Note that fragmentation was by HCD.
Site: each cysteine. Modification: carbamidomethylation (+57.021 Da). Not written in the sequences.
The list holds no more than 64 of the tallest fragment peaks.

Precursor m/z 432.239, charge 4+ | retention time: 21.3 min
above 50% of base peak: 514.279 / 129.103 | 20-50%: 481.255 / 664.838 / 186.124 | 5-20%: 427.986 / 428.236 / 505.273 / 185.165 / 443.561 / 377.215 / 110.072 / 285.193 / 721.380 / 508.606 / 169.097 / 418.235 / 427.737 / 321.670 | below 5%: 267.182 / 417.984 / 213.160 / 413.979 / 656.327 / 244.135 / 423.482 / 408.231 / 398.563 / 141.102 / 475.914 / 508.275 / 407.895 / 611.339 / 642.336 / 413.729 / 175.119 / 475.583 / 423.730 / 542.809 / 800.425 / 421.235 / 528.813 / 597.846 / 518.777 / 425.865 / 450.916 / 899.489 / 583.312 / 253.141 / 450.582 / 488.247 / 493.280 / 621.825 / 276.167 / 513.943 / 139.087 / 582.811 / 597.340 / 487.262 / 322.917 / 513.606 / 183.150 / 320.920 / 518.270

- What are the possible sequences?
  GKVISSREQVHQTTR
Reliability: 0.99
Other candidates: none close

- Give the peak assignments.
  * 175.119 = y1
* 276.167 = y2
* 377.215 = y3
* 505.273 = y4
* 253.141 = y4++
* 642.336 = y5
* 321.670 = y5++
* 664.838 = y11++
* 443.561 = y11+++
* 721.380 = y12++
* 481.255 = y12+++
* 514.279 = y13+++
* 417.984 = y14++++
* 186.124 = b2
* 285.193 = b3
* 493.280 = b9++
* 542.809 = b10++
* 611.339 = b11++
* 407.895 = b11+++
* 450.582 = b12+++
* 487.262 = y4-H2O
* 488.247 = y4-NH3
* 244.135 = y4-H2O++
* 656.327 = y11-NH3++
* 169.097 = b2-NH3
* 267.182 = b3-H2O
* 427.737 = precursor-H2O++++
* 427.986 = precursor-NH3++++
* 185.165 = VI-CO internal
* 213.160 = VI internal
* 110.072 = Imm-H
* 408.231 = b11+++ M+1
* 418.235 = y14++++ M+1
* 428.236 = precursor-NH3++++ M+1
* 450.916 = b12+++ M+1